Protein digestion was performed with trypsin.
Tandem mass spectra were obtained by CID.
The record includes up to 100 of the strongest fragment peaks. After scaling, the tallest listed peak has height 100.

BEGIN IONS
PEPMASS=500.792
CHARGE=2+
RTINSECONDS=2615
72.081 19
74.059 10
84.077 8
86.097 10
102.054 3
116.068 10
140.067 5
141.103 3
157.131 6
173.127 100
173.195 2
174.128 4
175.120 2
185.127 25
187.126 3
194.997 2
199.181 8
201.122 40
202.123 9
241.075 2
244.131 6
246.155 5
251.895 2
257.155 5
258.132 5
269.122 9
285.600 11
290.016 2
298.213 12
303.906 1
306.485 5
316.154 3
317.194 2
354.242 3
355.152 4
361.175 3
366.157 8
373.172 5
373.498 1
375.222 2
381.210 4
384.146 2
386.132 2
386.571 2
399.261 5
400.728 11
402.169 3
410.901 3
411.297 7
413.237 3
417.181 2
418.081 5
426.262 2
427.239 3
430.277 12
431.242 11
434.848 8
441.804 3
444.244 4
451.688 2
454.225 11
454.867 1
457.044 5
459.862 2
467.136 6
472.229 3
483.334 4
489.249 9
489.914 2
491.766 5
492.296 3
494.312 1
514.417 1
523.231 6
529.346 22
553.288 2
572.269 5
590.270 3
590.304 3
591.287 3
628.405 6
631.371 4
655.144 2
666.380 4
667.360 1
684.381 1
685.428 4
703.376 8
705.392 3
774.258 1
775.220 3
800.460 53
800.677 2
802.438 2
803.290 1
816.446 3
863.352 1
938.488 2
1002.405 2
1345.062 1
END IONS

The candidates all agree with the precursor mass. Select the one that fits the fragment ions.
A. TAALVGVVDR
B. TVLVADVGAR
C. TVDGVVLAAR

Answer: C
Ion types: b and y; matched: 2 for A, 5 for B and 13 for C.

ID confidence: 0.99
Annotated peaks: [(72.081, "imm V"), (74.059, "a1"), (86.097, "imm L/I"), (157.131, "internal LA-CO"), (173.127, "a2"), (175.120, "y1"), (185.127, "internal LA"), (201.122, "b2"), (246.155, "y2"), (316.154, "b3"), (317.194, "y3"), (373.172, "b4"), (400.728, "y8²⁺"), (430.277, "y4"), (454.225, "b5-H2O"), (529.346, "y5"), (553.288, "b6-H2O"), (628.405, "y6"), (666.380, "b7-H2O"), (684.381, "b7"), (685.428, "y7"), (800.460, "y8")]